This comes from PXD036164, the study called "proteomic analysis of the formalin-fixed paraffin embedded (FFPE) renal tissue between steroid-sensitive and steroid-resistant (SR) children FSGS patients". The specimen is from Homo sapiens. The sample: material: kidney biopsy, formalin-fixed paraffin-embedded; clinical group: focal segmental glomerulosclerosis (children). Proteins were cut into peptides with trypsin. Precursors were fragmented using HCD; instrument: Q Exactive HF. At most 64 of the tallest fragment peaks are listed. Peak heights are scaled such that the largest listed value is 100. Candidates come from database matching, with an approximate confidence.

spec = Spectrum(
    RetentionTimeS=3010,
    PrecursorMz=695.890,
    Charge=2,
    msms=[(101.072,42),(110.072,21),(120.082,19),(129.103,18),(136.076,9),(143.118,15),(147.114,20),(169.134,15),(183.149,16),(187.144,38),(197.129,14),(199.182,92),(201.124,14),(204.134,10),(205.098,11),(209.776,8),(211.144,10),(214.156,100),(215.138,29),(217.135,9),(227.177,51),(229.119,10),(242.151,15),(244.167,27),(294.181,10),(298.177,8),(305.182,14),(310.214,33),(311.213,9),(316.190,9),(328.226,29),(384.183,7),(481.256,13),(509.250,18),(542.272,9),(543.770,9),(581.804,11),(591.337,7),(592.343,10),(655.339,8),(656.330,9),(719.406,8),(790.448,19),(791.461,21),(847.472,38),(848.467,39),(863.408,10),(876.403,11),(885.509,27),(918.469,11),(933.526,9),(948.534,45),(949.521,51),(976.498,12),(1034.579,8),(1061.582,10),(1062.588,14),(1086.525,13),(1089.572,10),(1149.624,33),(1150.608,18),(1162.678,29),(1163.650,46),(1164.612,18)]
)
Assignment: (+57.02)-AIDTTQLFSLPK (unlikely)
Observed mass: 1389.765 Da
Marked peaks: a1 101.072, F immonium 120.082, y1-H2O 129.103, y1 147.114, a2 214.156, b2 242.151, y2 244.167, SLP internal 298.177, y10 1149.624